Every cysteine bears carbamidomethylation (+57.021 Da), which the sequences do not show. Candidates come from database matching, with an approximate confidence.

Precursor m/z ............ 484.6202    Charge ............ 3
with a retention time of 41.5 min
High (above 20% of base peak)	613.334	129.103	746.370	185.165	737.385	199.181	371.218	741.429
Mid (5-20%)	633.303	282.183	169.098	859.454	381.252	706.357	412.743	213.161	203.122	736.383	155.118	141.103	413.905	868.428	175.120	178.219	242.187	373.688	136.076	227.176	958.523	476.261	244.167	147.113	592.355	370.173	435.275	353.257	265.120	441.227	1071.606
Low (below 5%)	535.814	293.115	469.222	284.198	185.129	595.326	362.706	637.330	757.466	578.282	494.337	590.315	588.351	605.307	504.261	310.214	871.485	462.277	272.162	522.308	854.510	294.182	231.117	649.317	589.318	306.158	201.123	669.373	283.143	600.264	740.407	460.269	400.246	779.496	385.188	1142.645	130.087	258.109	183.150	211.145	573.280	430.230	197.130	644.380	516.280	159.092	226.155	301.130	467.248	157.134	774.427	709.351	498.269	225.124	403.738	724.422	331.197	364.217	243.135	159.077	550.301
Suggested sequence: VLPALVIPAHYMK
Probability: 0.99
Modifications: none
Formula: C70H114N16O15S
Error: +1.2 ppm
Matched intensity: 34%
Backbone bonds with an ion: 9 of 12
Precursor neutral mass: 1450.839 Da
Matched peaks:
129.103  y1-H2O
746.370  y6
185.165  a2
282.183  int. LPA
859.454  y7
381.252  b4
213.161  b2
413.905  y11 3+
373.688  y6 2+
136.076  Imm-Y
958.523  y8
147.113  y1
353.257  a4
1071.606  y9
469.222  int. PAHY
284.198  int. ALV
578.282  y4
494.337  b5
310.214  b3
649.317  y5
306.158  int. PAH
600.264  int. PAHYM
1142.645  y10
130.087  y1-NH3
430.230  y7 2+

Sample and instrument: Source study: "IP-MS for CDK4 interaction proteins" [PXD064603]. Sample: Homo sapiens. Sample details: strain: HEK-293T; material: cells; genotype: Flag empty vector; treatment: anti-Flag immunoprecipitation; time: 48 h after transfection; extract: Flag M2-agarose pull-down, SDS-PAGE. Digestion protease: trypsin. Spectra were acquired by HCD fragmentation; the instrument was Orbitrap Fusion Lumos.